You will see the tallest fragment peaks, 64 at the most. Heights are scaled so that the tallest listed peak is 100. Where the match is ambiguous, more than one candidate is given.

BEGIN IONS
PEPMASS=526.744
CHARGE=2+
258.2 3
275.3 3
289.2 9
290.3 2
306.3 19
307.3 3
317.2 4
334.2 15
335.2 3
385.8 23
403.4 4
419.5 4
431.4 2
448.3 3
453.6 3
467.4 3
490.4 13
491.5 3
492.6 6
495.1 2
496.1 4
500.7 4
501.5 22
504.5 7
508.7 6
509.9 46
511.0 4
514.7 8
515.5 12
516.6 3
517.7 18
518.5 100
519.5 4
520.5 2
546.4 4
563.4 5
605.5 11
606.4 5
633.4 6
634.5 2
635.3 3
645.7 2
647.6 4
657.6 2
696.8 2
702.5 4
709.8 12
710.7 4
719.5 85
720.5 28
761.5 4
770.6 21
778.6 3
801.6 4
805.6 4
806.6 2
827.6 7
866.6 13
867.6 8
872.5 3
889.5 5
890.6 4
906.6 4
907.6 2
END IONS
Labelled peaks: 275.3 y2 +QK, 403.4 y3 +Q, 490.4 y4 +S, 605.5 y5 +D, 719.5 y6 +N, 866.6 y7 +F, 334.2 b2 +WF, 448.3 b3 +N, 563.4 b4 +D, 778.6 b6 +SQ, 906.6 b7 +Q, 702.5 y6-NH3, 431.4 b3-NH3, 546.4 b4-NH3, 633.4 b5-NH3, 761.5 b6-NH3, 889.5 b7-NH3, 306.3 a2, 517.7 parent-H2O^2, 491.5 y4 13C, 606.4 y5 13C, 634.5 b5-NH3 13C, 720.5 y6 13C, 867.6 y7 13C, 907.6 b7 13C
Likeliest peptide: WFNDSQQK (firm)
Modified residues: none; Calculated monoisotopic mass: 1051.4723 Da; Share of listed intensity explained: 42%; Cleavages seen: 7 of 7; Measured neutral mass: 1051.473 Da; Order taken from the database: none

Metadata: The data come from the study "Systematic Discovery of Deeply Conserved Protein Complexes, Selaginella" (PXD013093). Origin (species): Selaginella moellendorffii. Experimental condition: run type: fraction series; material: green tissue; extract: native protein extract, size exclusion chromatography; fraction: SEC fraction 20. Protease used: trypsin. The experiment used Orbitrap Fusion Lumos as its mass spectrometer. Expect fragment mass errors of up to 0.5 m/z.